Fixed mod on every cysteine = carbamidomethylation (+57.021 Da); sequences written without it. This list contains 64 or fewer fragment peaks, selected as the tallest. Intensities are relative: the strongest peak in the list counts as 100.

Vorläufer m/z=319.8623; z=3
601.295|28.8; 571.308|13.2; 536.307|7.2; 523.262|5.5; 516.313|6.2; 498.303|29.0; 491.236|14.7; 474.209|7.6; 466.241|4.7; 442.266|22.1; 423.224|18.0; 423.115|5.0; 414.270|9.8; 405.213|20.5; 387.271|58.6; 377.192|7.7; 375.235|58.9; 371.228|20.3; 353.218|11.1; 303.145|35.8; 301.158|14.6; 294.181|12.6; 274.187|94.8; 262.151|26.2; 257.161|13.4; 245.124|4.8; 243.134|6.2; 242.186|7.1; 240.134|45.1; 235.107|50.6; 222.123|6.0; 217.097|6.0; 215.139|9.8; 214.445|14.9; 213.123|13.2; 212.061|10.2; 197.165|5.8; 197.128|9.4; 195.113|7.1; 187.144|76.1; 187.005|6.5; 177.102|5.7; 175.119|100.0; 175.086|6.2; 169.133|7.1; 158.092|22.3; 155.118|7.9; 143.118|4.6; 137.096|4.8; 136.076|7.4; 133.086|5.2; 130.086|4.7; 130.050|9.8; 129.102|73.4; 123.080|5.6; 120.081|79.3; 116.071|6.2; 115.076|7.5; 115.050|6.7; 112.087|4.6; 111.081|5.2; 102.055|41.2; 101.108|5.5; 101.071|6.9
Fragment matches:
y1: 175.119
y2: 274.187
y3: 387.271
imm. E: 102.055
y4-H2O: 498.303
y1-NH3: 158.092
b4: 442.266
b3: 371.228
y2-NH3: 257.161
b5: 571.308
b4-NH3++: 213.123
y5++: 294.181
b3-H2O: 353.218
a4: 414.270
b2: 242.186
y4: 516.313
a1: 101.108
imm. R-NH3: 112.087
Sequence: KIEAEIVR
Posterior probability: 0.99
Next best: none in contention
PTMs: none; Elemental formula: C42H76N12O13; Precursor mass error: -0.4 ppm; Protein's organism: Homo sapiens; Residues whose order the peaks leave open: K1-I2

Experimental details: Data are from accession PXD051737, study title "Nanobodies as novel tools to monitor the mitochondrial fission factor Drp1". The sample originates from Homo sapiens. Proteins were cut into peptides with trypsin. What were the spectra measured on? Q Exactive HF. Charge deconvolution was applied to those fragments whose charge was readable.